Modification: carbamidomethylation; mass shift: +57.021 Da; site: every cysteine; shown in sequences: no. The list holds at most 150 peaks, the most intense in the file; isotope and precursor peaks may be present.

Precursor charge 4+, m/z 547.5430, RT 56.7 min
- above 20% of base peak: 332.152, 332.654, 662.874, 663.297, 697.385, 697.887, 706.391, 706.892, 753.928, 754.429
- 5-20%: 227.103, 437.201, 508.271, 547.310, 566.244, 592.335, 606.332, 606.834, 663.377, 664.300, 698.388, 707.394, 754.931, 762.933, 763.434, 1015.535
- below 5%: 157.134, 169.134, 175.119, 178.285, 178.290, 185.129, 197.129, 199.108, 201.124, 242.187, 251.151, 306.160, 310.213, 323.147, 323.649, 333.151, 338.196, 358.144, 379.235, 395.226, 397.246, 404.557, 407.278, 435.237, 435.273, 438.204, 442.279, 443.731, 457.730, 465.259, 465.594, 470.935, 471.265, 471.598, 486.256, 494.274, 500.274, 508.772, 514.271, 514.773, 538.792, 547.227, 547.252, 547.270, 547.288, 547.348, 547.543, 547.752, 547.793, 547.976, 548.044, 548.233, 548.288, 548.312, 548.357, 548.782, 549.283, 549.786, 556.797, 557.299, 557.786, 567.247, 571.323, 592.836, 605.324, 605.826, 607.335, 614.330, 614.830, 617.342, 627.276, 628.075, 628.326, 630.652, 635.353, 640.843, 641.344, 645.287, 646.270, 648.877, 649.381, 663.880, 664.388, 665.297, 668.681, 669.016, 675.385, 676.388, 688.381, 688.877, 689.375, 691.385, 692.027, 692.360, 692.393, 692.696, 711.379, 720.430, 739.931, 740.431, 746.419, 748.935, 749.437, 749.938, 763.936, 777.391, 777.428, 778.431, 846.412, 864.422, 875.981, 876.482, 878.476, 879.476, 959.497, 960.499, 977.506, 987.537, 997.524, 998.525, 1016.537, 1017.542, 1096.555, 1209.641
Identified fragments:
ion	m/z
y1	175.119
y2	306.160
y3	437.201
y4	566.244
y5	663.297
y5(2+)	332.152
y16(3+)	630.652
y18(3+)	692.027
b2	185.129
b4	435.273
b7	777.428
b8	878.476
b9	1015.535
b9(2+)	508.271
b10(2+)	556.797
b11(2+)	606.332
b11(3+)	404.557
b12(2+)	662.874
b13(2+)	706.391
b14(2+)	762.933
b16(2+)	875.981
y4-18	548.233
y5-18	645.287
y5-17	646.270
y5-18(2+)	323.147
b9-18	997.524
b13-18(2+)	697.385
b14-18(2+)	753.928
a2	157.134
a4	407.278
a7	749.437
a9	987.537
prec(4+)	547.543
int(PV-28)	169.134
int(PV)	197.129
int(PE-28)	199.108
int(LS)	201.124
int(PE)	227.103
int(IH)	251.151
int(PVL)	310.213
int(PEM)	358.144
int(PVLS)	397.246
int(THPV)	435.237
y5-18(2+) isotope	323.649
y5(2+) isotope	332.654
y3 isotope	438.204
b9(2+) isotope	508.772
prec(4+) isotope	547.793
prec(4+) 2nd isotope	548.044
b10(2+) isotope	557.299
y4 isotope	567.247
b11(2+) isotope	606.834
b11(2+) 2nd isotope	607.335
b12(2+) isotope	663.377
b12(2+) 2nd isotope	663.880
y5 isotope	664.300
b12(2+) 3rd isotope	664.388
y18(3+) isotope	692.360
y18(3+) 2nd isotope	692.696
b13-18(2+) isotope	697.887
b13-18(2+) 2nd isotope	698.388
b13(2+) isotope	706.892
b13(2+) 2nd isotope	707.394
b14-18(2+) isotope	754.429
b14-18(2+) 2nd isotope	754.931
b14(2+) isotope	763.434
b14(2+) 2nd isotope	763.936
b7 isotope	778.431
b16(2+) isotope	876.482
b8 isotope	879.476
b9-18 isotope	998.525
b9 isotope	1016.537
b9 2nd isotope	1017.542
Sequence: IAIHLNDTHPVLSIPEMMR
Certainty: confident, 99%
Modified residues: none | Elemental formula: C96H159N27O27S2 | Precursor mass error: +4.1 ppm | Bond coverage: 16 of 18 | Species: Escherichia coli | Neutral mass: 2186.143 Da | Residues whose order the peaks leave open: L5-D7

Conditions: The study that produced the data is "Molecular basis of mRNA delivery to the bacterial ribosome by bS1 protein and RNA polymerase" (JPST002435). Species of origin: Escherichia coli. Sample details: fraction: peptide SEC fraction 7. The proteins were cleaved with trypsin. Peptides were fragmented with HCD and the spectra were recorded on Orbitrap Fusion Lumos.